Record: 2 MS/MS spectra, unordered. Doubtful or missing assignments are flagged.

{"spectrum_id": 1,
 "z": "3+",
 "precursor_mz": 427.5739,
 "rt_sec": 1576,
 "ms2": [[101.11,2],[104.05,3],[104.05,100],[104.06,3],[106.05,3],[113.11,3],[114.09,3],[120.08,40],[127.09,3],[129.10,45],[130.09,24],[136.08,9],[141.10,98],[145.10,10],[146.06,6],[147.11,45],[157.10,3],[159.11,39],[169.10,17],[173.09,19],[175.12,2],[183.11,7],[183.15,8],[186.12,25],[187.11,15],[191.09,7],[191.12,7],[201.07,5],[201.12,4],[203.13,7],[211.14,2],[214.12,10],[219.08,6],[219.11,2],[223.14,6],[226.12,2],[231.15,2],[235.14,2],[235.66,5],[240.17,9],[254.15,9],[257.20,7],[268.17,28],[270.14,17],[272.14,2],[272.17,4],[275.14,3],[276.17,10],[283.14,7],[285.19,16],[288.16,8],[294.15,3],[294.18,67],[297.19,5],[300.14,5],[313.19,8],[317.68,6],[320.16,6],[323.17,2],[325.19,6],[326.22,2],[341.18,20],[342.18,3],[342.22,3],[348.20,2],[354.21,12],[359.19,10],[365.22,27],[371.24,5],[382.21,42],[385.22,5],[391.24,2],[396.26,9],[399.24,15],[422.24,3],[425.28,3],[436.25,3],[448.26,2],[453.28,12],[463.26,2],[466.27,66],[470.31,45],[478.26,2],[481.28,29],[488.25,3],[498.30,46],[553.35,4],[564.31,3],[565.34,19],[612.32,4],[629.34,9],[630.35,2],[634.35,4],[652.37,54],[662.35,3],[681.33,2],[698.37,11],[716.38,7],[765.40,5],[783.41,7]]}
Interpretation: K(+57.02)VGGVMSVTAFK 50% or (+57.02)-KVGGVMSVTAFK 40%
Localization is not certain.
Source protein: Alpha-2-HS-glycoprotein 2 (ahsg2, A0A1S3R078)
Protein's organism: Salmo salar
Fragment annotation under the best match:
* 147.11 = y1
* 294.18 = y2
* 365.22 = y3
* 183.11 = y3^2
* 466.27 = y4
* 565.34 = y5
* 652.37 = y6
* 783.41 = y7
* 285.19 = b2
* 342.22 = b3
* 399.24 = b4
* 498.30 = b5
* 629.34 = b6
* 716.38 = b7
* 129.10 = y1-18
* 130.09 = y1-17
* 276.17 = y2-18
* 448.26 = y4-18
* 634.35 = y6-18
* 317.68 = y6-18^2
* 765.40 = y7-18
* 268.17 = b2-17
* 325.19 = b3-17
* 382.21 = b4-17
* 191.12 = b4-18^2
* 481.28 = b5-17
* 612.32 = b6-17
* 698.37 = b7-18
* 257.20 = a2
* 371.24 = a4
* 470.31 = a5
* 145.10 = internal-TA-28
* 157.10 = internal-VG
* 159.11 = internal-SV-28
* 169.10 = internal-SV-18
* 173.09 = internal-TA
* 187.11 = internal-SV
* 191.09 = internal-MS-28
* 201.07 = internal-MS-18
* 201.12 = internal-VT
* 214.12 = internal-VGG
* 219.08 = internal-MS
* 219.11 = internal-AF
* 270.14 = internal-SVT-18
* 288.16 = internal-SVT
* 313.19 = internal-VGGV
* 320.16 = internal-TAF
* 359.19 = internal-SVTA
* 101.11 = imm K
* 104.05 = imm M
* 120.08 = imm F

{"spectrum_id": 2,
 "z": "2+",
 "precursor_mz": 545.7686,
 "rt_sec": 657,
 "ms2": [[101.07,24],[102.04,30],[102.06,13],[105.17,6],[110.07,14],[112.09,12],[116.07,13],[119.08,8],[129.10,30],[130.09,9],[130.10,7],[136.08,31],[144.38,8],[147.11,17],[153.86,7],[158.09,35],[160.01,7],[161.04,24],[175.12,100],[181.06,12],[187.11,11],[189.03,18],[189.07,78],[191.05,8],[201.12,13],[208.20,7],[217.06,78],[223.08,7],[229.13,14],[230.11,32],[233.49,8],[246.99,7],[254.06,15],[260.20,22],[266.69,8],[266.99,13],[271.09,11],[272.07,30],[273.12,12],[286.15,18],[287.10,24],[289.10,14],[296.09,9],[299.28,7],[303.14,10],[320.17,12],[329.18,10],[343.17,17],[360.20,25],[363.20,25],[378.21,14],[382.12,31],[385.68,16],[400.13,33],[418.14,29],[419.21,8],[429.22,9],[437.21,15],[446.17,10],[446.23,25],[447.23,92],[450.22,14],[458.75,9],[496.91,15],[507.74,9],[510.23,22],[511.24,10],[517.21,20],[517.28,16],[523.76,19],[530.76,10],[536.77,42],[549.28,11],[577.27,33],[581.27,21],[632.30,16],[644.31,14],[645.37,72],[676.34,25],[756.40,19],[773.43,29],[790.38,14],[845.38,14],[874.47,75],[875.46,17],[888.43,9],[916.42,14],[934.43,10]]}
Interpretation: M(+15.99)S(-18.01)TQVVSGGAR 90%
Bonds covered: 7 of 10
Source protein: Alpha-2-HS-glycoprotein 2 (ahsg2, A0A1S3R078)
Protein's organism: Salmo salar
Fragment annotation:
* 175.12 = y1
* 360.20 = y4
* 447.23 = y5
* 645.37 = y7
* 773.43 = y8
* 874.47 = y9
* 217.06 = b2
* 446.17 = b4
* 644.31 = b6
* 845.38 = b9
* 916.42 = b10
* 158.09 = y1-17
* 229.13 = y2-17
* 286.15 = y3-17
* 343.17 = y4-17
* 429.22 = y5-18
* 756.40 = y8-17
* 378.21 = y8-18^2
* 189.07 = a2
* 888.43 = a10
* 187.11 = internal-VS
* 230.11 = internal-TQ
* 273.12 = internal-SGGA
* 329.18 = internal-TQV
* 101.07 = imm Q
* 112.09 = imm R-17

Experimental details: Organism: Salmo salar. Proteolysis was carried out with trypsin. How were the spectra acquired? On Q Exactive, using HCD.